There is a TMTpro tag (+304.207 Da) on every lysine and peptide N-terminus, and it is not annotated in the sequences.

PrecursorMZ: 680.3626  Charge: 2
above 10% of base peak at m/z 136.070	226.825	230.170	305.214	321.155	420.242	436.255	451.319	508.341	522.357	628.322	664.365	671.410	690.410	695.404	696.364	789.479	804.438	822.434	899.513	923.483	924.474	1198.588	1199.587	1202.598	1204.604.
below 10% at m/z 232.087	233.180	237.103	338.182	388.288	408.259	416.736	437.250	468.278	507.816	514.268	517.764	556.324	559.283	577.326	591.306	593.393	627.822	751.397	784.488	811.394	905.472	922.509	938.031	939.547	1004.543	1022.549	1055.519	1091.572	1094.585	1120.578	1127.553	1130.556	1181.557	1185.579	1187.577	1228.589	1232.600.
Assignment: MLDSATVYR
ID confidence: 90%
Other contenders: n/a
Mods: only the fixed ones | Calculated mass: 1358.7189 Da | Intensity explained: 25% | Bond coverage: 7 of 8 | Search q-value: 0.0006 | Species: Bdellovibrio bacteriovorus | Precursor neutral mass: 1358.711 Da
Fragment assignments: 338.18 [y2], 437.25 [y3], 696.36 [y6], 811.39 [y7], 924.47 [y8], 436.26 [b1], 664.37 [b3], 751.40 [b4], 822.43 [b5], 923.48 [b6], 1022.55 [b7], 321.16 [y2-NH3], 905.47 [b6-H2O], 1004.54 [b7-H2O], 408.26 [a1], 305.21 [whole tag]

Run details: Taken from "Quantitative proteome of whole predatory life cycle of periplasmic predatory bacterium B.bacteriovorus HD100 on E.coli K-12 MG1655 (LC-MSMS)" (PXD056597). Species sampled: Bdellovibrio bacteriovorus HD100. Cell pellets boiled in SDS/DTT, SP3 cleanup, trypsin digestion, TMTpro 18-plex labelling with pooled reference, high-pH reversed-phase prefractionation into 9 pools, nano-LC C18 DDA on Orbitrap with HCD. Sample conditions: strain: HD100 and K-12 MG1655; material: cell pellet; genotype: wild type; medium: Ca/HEPES buffer. The protease here was trypsin. Spectra from Orbitrap Fusion Lumos.